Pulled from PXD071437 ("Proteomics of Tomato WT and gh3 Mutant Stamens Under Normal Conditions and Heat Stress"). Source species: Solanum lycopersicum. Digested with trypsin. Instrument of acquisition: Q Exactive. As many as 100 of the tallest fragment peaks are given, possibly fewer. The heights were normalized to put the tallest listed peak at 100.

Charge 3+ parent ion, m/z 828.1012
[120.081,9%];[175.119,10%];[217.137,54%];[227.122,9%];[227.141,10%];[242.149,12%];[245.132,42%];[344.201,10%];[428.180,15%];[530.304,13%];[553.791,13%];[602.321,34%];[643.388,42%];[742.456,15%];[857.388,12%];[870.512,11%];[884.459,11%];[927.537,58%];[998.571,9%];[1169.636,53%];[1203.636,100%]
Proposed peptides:
  MIVPSDQIGC(+57.02)VIGNAGQVIQNLR [99%]
Mods: carbamidomethylation on C10 | Molecular formula: C105H180N32O33S2 | Calculated monoisotopic mass: 2481.2832 Da | Precursor mass error: -0.6 ppm | Share of listed intensity explained: 67% | Cleavages seen: 11 of 22 | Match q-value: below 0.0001 | Measured neutral mass: 2481.282 Da
Explained peaks:
y1 175.119
a2 217.137
b2-H2O 227.122
internal QI 242.149
b2 245.132
b3 344.201
internal PSDQ 428.180
y4 530.304
y5 643.388
y6 742.456
y7 870.512
b8 884.459
y8 927.537
y9 998.571
y11 1169.636